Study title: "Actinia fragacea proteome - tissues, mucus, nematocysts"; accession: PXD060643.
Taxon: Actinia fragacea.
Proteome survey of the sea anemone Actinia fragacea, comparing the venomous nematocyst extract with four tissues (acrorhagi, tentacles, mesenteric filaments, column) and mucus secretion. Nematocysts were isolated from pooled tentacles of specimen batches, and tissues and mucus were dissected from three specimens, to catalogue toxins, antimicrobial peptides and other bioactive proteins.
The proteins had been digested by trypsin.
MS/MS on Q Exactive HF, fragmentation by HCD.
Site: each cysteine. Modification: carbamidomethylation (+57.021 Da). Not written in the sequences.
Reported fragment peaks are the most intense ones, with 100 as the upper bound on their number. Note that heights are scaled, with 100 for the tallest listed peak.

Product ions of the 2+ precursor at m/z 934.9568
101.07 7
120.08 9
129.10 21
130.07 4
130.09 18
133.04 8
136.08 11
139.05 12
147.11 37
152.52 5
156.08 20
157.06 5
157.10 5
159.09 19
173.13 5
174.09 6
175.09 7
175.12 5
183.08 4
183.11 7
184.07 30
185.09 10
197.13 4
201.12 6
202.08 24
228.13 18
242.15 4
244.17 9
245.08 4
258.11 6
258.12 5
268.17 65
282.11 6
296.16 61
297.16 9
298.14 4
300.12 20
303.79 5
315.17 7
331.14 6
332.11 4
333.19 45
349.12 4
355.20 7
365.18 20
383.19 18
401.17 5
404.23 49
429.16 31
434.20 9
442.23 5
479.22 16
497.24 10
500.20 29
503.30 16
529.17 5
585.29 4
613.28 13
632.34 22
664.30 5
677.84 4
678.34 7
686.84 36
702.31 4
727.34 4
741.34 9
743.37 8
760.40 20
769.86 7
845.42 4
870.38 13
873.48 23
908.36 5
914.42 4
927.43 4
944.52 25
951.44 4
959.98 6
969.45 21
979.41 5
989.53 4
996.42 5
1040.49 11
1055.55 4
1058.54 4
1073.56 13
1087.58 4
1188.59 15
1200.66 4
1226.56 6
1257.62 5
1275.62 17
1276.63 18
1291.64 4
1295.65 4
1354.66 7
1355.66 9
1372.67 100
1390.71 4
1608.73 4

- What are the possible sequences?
  (-17.03)-QAISNPSDEALQEVAWK (confidence 99%)

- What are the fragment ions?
  1372.67 y12, 268.17 a3, 296.16 b3, 404.23 y3, 333.19 y2, 147.11 y1, 686.84 y12^2, 429.16 internal PSDE, 184.07 internal SN-H2O, 500.20 internal PSDEA, 944.52 y8, 202.08 internal SN, 873.48 y7, 632.34 y5, 129.10 y1-H2O, 760.40 y6, 365.18 b4-H2O, 300.12 internal PSD, 159.09 imm. W, 1276.63 y11 M+1, 383.19 b4, 130.09 y1-NH3, 1275.62 y11, 503.30 y4, 479.22 b5-H2O, 1188.59 y10, 613.28 internal PSDEAL, 1073.56 y9, 185.09 internal PS, 497.24 b5, 297.16 internal ISN-H2O, 1355.66 y12-NH3, 743.37 y6-NH3, 315.17 internal ISN, 183.11 internal IS-H2O, 355.20 a4, 1354.66 y12-H2O, 101.07 imm. Q, 282.11 internal PSD-H2O, 174.09 internal SN-CO, 258.11 internal QE, 201.12 internal IS, 908.36 b9-NH3, 157.10 internal PS-CO, 664.30 b7-NH3, 1257.62 y11-H2O, 258.12 internal AW, 442.23 internal EALQ, 996.42 b10, 173.13 internal IS-CO, 979.41 b10-NH3, 677.84 y12-H2O^2, 183.08 b2, 332.11 internal SDE, 242.15 internal LQ, 1055.55 y9-H2O, 245.08 internal DE

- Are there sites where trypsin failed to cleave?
  The peptide contains none.

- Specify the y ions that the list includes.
  y1, y2, y3, y4, y5, y6, y7, y8, y9, y10, y11 and y12.

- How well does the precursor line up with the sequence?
  +2.1 ppm, based on a calculated m/z of 934.9549.